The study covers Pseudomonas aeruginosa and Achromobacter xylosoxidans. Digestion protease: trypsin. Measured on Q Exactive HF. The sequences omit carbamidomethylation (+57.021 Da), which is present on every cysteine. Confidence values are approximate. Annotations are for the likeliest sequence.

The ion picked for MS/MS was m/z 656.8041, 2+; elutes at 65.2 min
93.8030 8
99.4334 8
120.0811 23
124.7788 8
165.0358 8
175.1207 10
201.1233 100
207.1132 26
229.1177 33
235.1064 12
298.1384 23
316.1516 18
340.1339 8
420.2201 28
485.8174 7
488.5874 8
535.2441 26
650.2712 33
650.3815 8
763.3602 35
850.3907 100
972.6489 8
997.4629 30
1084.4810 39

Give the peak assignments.
y1 +R 175.1207, y4 +STG 420.2201, y5 +D 535.2441, y6 +D 650.2712, y7 +L 763.3602, y8 +S 850.3907, y9 +F 997.4629, y10 +S 1084.4810, b2 +DL 229.1177, b3 +S 316.1516, b3-H2O 298.1384, a2 201.1233, internal SF-CO 207.1132, internal SF 235.1064, imm(F) 120.0811

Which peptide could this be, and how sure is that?
DLSFSLDDSTGR
Assignment confidence: very strong, 99%

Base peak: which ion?
m/z 201.1233 is labelled a2, which refers to the first 2 residues (DL), charge 1+, minus CO.

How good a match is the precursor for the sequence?
-0.5 ppm, based on a calculated m/z of 656.8044.

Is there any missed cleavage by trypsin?
No missed sites.

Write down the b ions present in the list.
b2 and b3.